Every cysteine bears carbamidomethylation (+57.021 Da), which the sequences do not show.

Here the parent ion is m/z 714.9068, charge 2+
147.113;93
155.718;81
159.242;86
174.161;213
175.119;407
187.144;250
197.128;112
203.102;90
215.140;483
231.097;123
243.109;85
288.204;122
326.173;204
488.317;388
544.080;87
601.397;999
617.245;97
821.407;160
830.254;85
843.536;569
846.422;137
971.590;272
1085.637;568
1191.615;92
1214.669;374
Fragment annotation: y1 +R = 175.119 | y2 +L = 288.204 | y4 +TV = 488.317 | y5 +L = 601.397 | y7 +EI = 843.536 | y8 +Q = 971.590 | y9 +N = 1085.637 | y10 +E = 1214.669 | b2 +IT = 215.140 | b2-H2O = 197.128 | b3-H2O = 326.173 | a2 = 187.144 | internal-TE-CO = 203.102 | internal-TE = 231.097 | internal-NQ = 243.109
First choice: ITENQEILTVLR - 0.99
Precursor error: +0.5 ppm | Matched intensity: 82% | Bond coverage: 8 of 11 | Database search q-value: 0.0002 | Organism: Caenorhabditis elegans | Measured neutral mass: 1427.799 Da

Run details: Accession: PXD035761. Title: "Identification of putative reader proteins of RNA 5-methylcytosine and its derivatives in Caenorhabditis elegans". The origin of the sample is Caenorhabditis elegans. Experimental condition: material: whole worm lysate, RNA bait pulldown; time: gravid adult; medium: NGM plates with E. coli HB101. The protease used was trypsin. MS used: Q Exactive. Fragment peaks have been charge-reduced to 1+ wherever their charge could be determined.